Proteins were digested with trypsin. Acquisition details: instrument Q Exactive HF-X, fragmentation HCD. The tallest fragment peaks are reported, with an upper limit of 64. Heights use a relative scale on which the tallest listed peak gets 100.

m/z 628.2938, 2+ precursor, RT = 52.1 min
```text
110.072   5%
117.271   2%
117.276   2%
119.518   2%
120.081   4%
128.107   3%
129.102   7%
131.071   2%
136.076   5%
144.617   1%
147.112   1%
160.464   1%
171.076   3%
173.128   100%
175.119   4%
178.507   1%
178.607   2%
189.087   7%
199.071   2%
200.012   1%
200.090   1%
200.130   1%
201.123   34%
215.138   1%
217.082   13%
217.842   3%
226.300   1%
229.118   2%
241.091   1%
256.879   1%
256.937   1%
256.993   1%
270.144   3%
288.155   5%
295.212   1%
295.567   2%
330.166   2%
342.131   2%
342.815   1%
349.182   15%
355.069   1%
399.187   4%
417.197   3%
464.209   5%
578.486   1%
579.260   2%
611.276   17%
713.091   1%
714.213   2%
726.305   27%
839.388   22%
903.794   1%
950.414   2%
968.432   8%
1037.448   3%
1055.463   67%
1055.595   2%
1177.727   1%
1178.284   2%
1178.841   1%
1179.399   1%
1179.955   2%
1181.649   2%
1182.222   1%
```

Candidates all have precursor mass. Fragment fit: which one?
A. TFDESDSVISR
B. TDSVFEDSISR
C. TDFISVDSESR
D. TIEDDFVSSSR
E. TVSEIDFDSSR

Option E. Matched b and y ions stand at 1 for A, 2 for B, 2 for C, 4 for D and 11 for E.

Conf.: 99%
Labelled peaks: y1 +R (175.119), y3 +SS (349.182), y4 +D (464.209), y5 +F (611.276), y6 +D (726.305), y7 +I (839.388), y8 +E (968.432), y9 +S (1055.463), b2 +TV (201.123), b3 +S (288.155), b4 +E (417.197), y8-18 (950.414), y9-18 (1037.448), b3-18 (270.144), b4-18 (399.187), a2 (173.128), internal SE-28 (189.087), internal SE-18 (199.071), internal SE (217.082), internal ID (229.118), internal SEI (330.166), F immonium (120.081)